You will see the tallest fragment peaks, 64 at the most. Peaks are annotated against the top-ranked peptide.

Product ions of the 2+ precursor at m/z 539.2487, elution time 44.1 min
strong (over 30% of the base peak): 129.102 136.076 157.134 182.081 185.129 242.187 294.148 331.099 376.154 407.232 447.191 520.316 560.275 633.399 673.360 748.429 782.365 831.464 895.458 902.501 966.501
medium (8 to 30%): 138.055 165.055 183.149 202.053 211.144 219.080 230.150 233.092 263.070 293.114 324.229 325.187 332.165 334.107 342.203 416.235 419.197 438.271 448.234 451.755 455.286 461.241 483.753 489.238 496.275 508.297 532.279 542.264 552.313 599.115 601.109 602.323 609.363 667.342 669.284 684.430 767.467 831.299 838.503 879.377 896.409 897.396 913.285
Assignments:
136.08  Imm-Y
182.08  y1+
782.37  b7+
667.34  b6+
211.14  b2+
552.31  b5+
183.15  a2+
879.38  b8-NH3+
324.23  b3+
438.27  b4+
896.41  b8+
Top candidate: LPINNDDNY (firm)
Modified residues: none
Chemical formula: C46H68N12O18
Precursor mass error: +5.0 ppm
Share of listed intensity explained: 17%
Backbone bonds with an ion: 7 of 8
Protein match: Partitioning defective 6 homolog beta (PARD6B, Q9BYG5)
Protein's organism: Homo sapiens
Precursor neutral mass: 1076.483 Da
Order not fixed by the main ion series: L1-P2

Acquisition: The sample under study is from Homo sapiens. Experimental condition: strain: C1R.B*35:01; material: B-lymphoblastoid cells; genotype: transfected with HLA-B*35:01; treatment: uninfected; extract: HLA class I peptides immunopurified with W6/32 antibody; fraction: pool 2. The samples were not digested with a protease. Measurements were performed with Q Exactive as the instrument.